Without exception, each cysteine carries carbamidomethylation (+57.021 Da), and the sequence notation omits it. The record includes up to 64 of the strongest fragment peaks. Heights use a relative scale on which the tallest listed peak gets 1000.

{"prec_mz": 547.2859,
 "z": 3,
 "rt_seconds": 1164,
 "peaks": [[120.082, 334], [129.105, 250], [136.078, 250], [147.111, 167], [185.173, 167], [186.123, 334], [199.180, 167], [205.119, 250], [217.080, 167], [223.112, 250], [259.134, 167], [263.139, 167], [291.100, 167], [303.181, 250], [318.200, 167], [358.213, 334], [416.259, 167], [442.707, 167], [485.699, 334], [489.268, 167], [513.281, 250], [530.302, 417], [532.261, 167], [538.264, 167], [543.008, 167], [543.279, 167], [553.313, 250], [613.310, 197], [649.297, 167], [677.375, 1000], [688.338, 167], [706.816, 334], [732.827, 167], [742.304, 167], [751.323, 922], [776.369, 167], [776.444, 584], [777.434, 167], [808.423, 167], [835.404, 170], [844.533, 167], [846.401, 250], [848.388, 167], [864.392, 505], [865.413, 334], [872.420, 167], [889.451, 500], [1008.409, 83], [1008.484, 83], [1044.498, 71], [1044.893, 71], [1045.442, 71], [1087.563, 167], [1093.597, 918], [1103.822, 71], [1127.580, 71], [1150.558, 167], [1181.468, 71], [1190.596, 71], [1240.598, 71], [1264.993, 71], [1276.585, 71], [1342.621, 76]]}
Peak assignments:
- y2, 303.181
- y3, 416.259
- y4, 530.302
- y5, 677.375
- y6, 776.444
- b6, 751.323
- y4-NH3, 513.281
- b7-H2O, 846.401
- immonium F, 120.082
- immonium Y, 136.078
Leading candidate: SYEKQDIVFNLQR
Estimated probability: 0.99
Alternatives: none close
Modifications: none; Mass error: -0.4 ppm; Bonds covered: 6 of 12; Neutral mass: 1638.836 Da

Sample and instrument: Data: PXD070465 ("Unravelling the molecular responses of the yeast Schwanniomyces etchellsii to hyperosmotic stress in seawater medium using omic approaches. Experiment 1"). The sample: organism: Schwanniomyces etchellsii; strain: CECT 11406; material: yeast cells. The sample was digested using trypsin. Instrument for these spectra: TripleTOF 6600+.